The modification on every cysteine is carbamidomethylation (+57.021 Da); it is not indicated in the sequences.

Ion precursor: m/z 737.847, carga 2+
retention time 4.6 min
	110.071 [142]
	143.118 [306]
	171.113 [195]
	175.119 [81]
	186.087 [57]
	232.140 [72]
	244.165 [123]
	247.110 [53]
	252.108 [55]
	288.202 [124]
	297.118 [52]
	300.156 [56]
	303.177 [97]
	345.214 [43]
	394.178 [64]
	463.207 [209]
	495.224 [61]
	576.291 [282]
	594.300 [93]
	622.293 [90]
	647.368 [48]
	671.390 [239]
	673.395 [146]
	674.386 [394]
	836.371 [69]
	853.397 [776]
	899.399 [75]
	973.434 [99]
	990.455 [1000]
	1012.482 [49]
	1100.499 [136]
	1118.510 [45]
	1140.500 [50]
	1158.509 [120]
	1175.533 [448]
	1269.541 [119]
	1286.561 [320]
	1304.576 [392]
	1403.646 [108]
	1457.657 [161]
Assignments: 175.119 is y(1) | 232.140 is y(2) | 303.177 is y(3) | 463.207 is y(4) | 576.291 is y(5) | 853.397 is y(7) | 990.455 is y(8) | 1118.510 is y(9) | 1175.533 is y(10) | 1304.576 is y(11) | 1403.646 is y(12) | 171.113 is b(2) | 300.156 is b(3) | 622.293 is b(6) | 899.399 is b(8) | 1012.482 is b(9) | 836.371 is y(7)-NH3 | 973.434 is y(8)-NH3 | 1158.509 is y(10)-NH3 | 1286.561 is y(11)-H2O | 143.118 is a(2) | 594.300 is a(6) | 186.087 is int. GQ | 252.108 is int. HN | 110.071 is immonium H
Proposed peptides: {"AVEGQHNYLCAGR": "99%"}
Chemical formula: C61H95N21O20S
Calculated mass: 1473.6783 Da
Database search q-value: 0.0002
Order taken from the database: N7-Y8

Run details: The sample: material: cells. Cleaved with trypsin. MS instrument: Orbitrap Fusion Lumos.